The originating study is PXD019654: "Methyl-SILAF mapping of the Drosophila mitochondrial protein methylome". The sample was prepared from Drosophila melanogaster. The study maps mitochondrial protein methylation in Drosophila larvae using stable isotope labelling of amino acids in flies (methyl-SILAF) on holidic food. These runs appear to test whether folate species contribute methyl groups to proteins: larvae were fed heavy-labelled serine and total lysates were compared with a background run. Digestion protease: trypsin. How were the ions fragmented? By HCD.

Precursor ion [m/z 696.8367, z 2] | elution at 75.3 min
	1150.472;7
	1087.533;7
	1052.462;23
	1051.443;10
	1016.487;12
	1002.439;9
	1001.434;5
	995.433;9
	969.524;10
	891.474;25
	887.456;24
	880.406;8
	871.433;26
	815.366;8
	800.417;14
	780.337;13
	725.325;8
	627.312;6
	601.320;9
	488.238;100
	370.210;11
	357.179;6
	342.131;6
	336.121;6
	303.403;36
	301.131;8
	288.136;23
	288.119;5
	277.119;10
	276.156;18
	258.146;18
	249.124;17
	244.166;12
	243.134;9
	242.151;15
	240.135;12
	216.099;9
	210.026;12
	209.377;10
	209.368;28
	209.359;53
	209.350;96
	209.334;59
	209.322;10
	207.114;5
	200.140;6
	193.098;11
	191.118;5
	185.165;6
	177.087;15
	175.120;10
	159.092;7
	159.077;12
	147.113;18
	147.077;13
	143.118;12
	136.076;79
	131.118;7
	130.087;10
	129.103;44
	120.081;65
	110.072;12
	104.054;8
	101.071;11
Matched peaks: 488.238 (y4), 120.081 (imm. F), 129.103 (y1-H2O), 887.456 (y9), 288.136 (b3-H2O), 147.113 (y1), 258.146 (y2-H2O), 276.156 (y2), 800.417 (y8), 1016.487 (y10), 159.077 (b2), 130.087 (y1-NH3), 216.099 (int(SGA)), 601.320 (y5), 1087.533 (y11), 342.131 (int(PDE)), 288.119 (int(AES))
Match: GTFAESGAAIPDEK
Confidence in the match: 99%
Theoretical neutral mass: 1391.6569 Da
Mass error: +1.4 ppm
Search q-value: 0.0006
Source protein: Rhythmically expressed gene 2 protein (Reg-2, Q94915)
Protein positions: 83-96
Observed mass: 1391.659 Da
Order taken from the database: G1-T2, G7-A9, P11-D12